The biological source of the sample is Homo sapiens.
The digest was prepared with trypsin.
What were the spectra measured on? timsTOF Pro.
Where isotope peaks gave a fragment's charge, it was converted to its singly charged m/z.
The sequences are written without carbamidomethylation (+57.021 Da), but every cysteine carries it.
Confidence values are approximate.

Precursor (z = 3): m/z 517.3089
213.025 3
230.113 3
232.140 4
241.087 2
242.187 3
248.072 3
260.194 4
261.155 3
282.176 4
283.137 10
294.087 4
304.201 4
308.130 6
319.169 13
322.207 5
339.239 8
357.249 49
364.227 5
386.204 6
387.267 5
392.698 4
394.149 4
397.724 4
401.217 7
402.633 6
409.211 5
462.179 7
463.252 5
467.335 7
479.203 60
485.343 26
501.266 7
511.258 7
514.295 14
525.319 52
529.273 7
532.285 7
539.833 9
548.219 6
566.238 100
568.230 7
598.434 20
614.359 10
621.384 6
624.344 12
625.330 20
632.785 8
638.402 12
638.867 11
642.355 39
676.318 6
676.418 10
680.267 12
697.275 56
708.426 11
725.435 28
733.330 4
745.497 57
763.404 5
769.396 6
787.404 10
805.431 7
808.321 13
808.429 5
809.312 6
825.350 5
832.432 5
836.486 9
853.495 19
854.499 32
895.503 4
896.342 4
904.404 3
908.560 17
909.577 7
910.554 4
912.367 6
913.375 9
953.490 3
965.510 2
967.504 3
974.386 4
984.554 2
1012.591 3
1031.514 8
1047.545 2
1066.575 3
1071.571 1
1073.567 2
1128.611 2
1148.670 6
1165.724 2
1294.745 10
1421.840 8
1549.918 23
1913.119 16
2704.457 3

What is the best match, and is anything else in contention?
GAKQSGLYFIKPLK [confident, 99%]

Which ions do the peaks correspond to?
* 242.187 = y2-H2O
* 260.194 = y2
* 339.239 = y3-H2O
* 357.249 = y3
* 386.204 = int. QSGL
* 467.335 = y4-H2O
* 485.343 = y4
* 511.258 = b6-H2O
* 529.273 = b6
* 539.833 = y9 2+
* 598.434 = y5
* 614.359 = a7
* 624.344 = b7-H2O
* 625.330 = b7-NH3
* 638.867 = y11-NH3 2+
* 642.355 = b7
* 745.497 = y6
* 787.404 = b8-H2O
* 805.431 = b8
* 908.560 = y7
* 1047.545 = b10-H2O
* 1148.670 = y10-NH3
* 1421.840 = y12

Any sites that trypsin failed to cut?
Yes, 1: after K3.

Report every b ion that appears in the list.
b6, b7 and b8.

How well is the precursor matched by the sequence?
Calculated m/z: 517.3082; error: +1.3 ppm.

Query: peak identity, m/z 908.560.
Identity of m/z 908.560: y7 - the last 7 residues (YFIKPLK), charge 1+.